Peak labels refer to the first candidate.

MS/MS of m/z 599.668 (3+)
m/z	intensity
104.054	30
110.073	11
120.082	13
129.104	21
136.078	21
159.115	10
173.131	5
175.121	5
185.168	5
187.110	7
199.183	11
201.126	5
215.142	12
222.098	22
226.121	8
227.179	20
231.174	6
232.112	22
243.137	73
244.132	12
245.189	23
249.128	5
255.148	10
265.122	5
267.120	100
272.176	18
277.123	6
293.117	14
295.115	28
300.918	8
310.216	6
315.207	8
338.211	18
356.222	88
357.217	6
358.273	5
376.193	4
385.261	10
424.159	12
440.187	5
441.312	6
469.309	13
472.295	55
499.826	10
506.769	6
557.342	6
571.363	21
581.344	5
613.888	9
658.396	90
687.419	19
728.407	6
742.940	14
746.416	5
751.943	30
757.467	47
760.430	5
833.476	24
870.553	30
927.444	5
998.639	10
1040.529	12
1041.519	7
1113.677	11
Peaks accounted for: {"175.121": "y1", "272.176": "y2", "385.261": "y3", "472.295": "y4", "571.363": "y5", "658.396": "y6", "757.467": "y7", "870.553": "y8", "499.826": "y9++", "1113.677": "y10", "557.342": "y10++", "613.888": "y11++", "687.419": "y12++", "751.943": "y13++", "833.476": "y14++", "295.115": "b2", "424.159": "b3", "927.444": "b7", "1040.529": "b8", "255.148": "y2-NH3", "742.940": "y13-H2O++", "267.120": "a2", "159.115": "int VS-CO", "173.131": "int SL-CO", "187.110": "int VS", "201.126": "int SL", "244.132": "int DK", "249.128": "int EF-CO", "265.122": "int YE-CO", "277.123": "int EF", "293.117": "int YE", "357.217": "int LDK", "376.193": "int FLD", "440.187": "int YEF", "104.054": "Imm-M", "120.082": "Imm-F", "136.078": "Imm-Y"}
ID: MYEFLDKLVSVSLPR
ID confidence: near certain
Calculated monoisotopic mass: 1795.9542 Da
Bond coverage: 14 of 14
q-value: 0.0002
Order taken from the database: none

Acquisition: The sample: material: bacterial cells; medium: meat simulation medium; time: exponential growth phase. Digestion of the proteins employed trypsin. Instrument: Q Exactive HF-X, HCD.